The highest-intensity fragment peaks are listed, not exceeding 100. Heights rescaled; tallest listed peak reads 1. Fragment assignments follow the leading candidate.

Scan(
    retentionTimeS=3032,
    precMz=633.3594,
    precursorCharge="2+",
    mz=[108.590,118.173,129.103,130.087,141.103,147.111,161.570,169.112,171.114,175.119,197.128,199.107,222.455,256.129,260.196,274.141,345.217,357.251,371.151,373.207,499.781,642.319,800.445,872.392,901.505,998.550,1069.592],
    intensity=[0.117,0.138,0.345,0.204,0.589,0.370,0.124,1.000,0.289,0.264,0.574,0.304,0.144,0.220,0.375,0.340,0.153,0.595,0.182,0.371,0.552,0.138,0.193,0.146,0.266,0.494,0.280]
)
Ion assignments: 147.11 = y1, 260.20 = y2, 357.25 = y3, 800.45 = y8, 901.51 = y9, 998.55 = y10, 499.78 = y10^2, 1069.59 = y11, 197.13 = b2, 129.10 = y1-H2O, 130.09 = y1-NH3, 171.11 = internal PT-CO, 199.11 = internal PT, 256.13 = internal PTG
Best candidate: VPAPTGDVTAPLK - 99%
Calculated monoisotopic mass: 1264.7027 Da
Mass error: +1.2 ppm
Species: Streptococcus pneumoniae
Observed mass: 1264.704 Da

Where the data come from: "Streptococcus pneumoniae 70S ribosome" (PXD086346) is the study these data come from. Derived from Streptococcus pneumoniae TIGR4. Recorded for this sample: strain: TIGR4; material: purified 70S ribosome; extract: in-gel trypsin digest, three gel slices. Protein cleavage by trypsin. The experiment used Q Exactive HF as its mass spectrometer.